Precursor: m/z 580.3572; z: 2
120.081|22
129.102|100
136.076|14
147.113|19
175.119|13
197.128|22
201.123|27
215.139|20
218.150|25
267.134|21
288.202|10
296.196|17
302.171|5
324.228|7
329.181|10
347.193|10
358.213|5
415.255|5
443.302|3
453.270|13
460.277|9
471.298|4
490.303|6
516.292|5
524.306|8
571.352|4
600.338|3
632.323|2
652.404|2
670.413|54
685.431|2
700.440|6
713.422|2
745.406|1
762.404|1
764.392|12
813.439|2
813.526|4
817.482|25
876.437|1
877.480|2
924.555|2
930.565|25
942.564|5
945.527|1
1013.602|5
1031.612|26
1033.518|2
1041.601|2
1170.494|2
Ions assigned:
mz,ion
129.102,y1-H2O+
670.413,y6+
201.123,y2-NH3+
1031.612,y9+
817.482,y7+
930.565,y8+
218.150,y2+
120.081,imm. F
197.128,int(TL-H2O)
215.139,int(TL)
147.113,y1+
453.270,int(PLIE)
329.181,y3-H2O+
347.193,y3+
460.277,y4+
524.306,int(PLIEA)
324.228,int(PLI)
700.440,b6+
490.303,b4+
1013.602,b9+
358.213,int(LFP)
942.564,b8+
571.352,precursor-H2O++
813.526,b7+
471.298,int(LFPL)
652.404,y6-H2O+
924.555,b8-H2O+
Hits:
- KTLFPLIEAK 0.99
Modified residues: none
Molecular formula: C56H94N12O14
Calculated mass: 1158.7012 Da
Precursor error: -1.2 ppm
Explained intensity: 78%
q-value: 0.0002
Protein match: X-ray repair cross-complementing protein 5 (XRCC5, P13010)
Taxon: Homo sapiens
Termini: one end was not made by the enzyme

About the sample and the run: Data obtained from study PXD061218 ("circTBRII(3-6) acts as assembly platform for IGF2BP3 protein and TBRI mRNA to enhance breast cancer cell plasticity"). The material is from Homo sapiens. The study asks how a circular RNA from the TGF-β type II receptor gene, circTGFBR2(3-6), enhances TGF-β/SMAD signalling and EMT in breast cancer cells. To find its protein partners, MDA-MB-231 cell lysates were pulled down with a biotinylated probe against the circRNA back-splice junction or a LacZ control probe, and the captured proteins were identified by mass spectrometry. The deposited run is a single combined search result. Recorded for this sample: strain: MDA-MB-231; material: cell lysate; extract: RNA pull-down with biotinylated antisense probe, on-bead tryptic digest. Digestion: trypsin. Data were collected with HCD fragmentation on Orbitrap Exploris 480.